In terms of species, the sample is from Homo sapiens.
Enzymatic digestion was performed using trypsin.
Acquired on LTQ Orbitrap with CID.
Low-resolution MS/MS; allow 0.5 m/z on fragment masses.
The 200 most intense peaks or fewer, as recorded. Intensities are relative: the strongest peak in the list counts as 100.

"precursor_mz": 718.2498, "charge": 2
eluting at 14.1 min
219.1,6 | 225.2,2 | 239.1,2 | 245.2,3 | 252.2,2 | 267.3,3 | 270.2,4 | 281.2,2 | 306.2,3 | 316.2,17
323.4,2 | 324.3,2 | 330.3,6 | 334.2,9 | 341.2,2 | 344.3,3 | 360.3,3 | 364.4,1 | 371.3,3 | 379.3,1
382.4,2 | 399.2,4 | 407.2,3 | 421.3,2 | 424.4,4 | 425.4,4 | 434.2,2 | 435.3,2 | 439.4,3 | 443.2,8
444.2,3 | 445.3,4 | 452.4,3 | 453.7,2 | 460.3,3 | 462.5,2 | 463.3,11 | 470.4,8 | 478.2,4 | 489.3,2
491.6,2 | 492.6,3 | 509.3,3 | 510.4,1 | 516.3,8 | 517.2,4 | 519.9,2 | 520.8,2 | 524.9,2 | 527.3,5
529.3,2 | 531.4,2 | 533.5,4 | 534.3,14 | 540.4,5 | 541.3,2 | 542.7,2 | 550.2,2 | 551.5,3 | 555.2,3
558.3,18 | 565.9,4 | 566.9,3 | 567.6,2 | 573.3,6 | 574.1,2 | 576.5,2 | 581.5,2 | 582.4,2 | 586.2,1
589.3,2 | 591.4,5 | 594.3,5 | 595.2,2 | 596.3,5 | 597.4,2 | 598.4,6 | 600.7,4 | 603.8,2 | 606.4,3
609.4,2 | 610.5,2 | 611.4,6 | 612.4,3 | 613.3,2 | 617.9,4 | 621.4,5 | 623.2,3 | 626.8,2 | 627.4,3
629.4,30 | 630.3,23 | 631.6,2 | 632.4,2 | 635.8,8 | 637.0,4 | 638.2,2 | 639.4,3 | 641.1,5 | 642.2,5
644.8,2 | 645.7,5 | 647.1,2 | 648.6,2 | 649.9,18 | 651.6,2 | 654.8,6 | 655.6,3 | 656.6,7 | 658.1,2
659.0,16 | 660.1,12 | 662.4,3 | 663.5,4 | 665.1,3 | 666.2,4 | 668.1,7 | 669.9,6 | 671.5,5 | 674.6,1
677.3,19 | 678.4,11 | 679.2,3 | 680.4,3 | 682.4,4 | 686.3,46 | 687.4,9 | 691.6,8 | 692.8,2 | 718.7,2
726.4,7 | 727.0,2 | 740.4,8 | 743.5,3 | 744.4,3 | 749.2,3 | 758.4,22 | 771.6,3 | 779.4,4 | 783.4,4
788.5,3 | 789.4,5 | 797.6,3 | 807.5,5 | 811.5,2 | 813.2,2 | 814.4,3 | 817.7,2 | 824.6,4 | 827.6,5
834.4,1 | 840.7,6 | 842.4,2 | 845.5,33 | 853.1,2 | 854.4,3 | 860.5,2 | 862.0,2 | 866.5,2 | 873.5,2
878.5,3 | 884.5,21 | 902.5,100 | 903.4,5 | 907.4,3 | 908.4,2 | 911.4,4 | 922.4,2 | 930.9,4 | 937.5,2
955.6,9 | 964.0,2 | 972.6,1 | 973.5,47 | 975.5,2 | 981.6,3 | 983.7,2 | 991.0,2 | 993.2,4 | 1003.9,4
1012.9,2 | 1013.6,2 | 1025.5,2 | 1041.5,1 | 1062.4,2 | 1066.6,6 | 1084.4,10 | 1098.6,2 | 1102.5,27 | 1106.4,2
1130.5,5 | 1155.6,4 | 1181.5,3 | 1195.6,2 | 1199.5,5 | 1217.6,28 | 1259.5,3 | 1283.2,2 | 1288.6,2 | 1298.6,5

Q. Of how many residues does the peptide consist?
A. The peptide has 14 residues.

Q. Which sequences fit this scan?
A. M(+15.99)ADEAGSEADHEGT (confidence 0.99)

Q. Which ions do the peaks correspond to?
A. 219.1 [b2], 316.2 [b3-H2O], 334.2 [b3], 443.2 [y4], 444.2 [y4 iso1], 445.3 [b4-H2O], 463.3 [b4], 516.3 [b5-H2O], 534.3 [b5], 540.4 [y5-H2O], 541.3 [y5-H2O iso1], 558.3 [y5], 573.3 [b6-H2O], 574.1 [b6-H2O iso1], 591.4 [b6], 629.4 [y6], 659.0 [b13++], 740.4 [y7-H2O], 758.4 [y7], 789.4 [b8-H2O], 807.5 [b8], 845.5 [y8], 878.5 [b9], 884.5 [y9-H2O], 902.5 [y9], 903.4 [y9 iso1], 955.6 [y10-H2O], 973.5 [y10], 1084.4 [y11-H2O], 1102.5 [y11], 1130.5 [b11], 1217.6 [y12], 1259.5 [b12], 1298.6 [b13-H2O]